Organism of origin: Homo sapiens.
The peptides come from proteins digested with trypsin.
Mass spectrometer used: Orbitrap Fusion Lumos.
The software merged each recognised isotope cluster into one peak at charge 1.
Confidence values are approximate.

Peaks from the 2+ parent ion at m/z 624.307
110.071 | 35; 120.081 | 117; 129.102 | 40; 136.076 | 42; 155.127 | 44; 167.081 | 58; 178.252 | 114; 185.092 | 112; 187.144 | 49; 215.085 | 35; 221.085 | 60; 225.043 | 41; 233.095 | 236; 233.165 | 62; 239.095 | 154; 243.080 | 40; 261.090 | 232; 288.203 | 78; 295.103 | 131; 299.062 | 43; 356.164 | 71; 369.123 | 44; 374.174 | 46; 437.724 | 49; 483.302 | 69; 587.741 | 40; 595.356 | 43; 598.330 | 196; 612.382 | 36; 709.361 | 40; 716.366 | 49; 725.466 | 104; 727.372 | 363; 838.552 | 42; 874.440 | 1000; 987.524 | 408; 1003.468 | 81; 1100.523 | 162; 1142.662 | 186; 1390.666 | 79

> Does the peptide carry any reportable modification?
Yes. On the peptide: a heavy SILAC label on K10.

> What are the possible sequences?
EMIFEDTNLK(+8), very strong

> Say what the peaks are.
y1 +K(+8) 155.127 | y4 +TNL 483.302 | y5 +D 598.330 | y6 +E 727.372 | y7 +F 874.440 | y7 2+ 437.724 | y8 +I 987.524 | b2 +EM 261.090 | b3 +I 374.174 | y6-H2O 709.361 | b2-H2O 243.080 | b3-H2O 356.164 | a2 233.095 | imm. F 120.081